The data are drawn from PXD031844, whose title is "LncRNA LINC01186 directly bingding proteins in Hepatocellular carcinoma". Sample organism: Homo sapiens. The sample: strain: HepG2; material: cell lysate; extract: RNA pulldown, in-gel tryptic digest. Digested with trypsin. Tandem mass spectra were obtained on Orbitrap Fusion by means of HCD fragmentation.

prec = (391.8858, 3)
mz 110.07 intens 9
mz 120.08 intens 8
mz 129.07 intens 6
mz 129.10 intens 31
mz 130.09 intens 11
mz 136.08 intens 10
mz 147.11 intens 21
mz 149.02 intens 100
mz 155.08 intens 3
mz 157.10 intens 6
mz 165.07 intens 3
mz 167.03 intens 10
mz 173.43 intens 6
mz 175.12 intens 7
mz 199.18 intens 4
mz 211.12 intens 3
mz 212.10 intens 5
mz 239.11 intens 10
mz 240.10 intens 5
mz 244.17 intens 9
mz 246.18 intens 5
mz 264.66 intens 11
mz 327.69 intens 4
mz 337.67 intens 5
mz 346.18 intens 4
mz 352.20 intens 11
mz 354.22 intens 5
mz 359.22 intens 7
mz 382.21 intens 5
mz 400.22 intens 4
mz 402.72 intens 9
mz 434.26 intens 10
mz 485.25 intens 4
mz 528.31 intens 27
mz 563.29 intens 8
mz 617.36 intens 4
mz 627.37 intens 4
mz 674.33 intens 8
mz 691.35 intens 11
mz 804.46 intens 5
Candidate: QQILQEMRK
Reliability: firm, 99%
Modifications: none
Formula: C49H88N16O15S
Calculated mass: 1172.6336 Da
Precursor error: +1.7 ppm
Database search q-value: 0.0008
Protein: LIM domain only protein 7 (LMO7, Q8WWI1)
Residues: 1468-1476
Organism: Homo sapiens
Order taken from the database: Q1-I3, M7-R8
Fragment ions: {"y1-H2O": 129.10, "y1": 147.11, "y5": 691.35, "b3-H2O": 352.20, "y1-NH3": 130.09, "b2-H2O": 239.11, "y3": 434.26, "y6(2+)": 402.72, "y4": 563.29, "y5-NH3": 674.33, "b2-NH3": 240.10, "y5-NH3(2+)": 337.67, "y5(2+)": 346.18}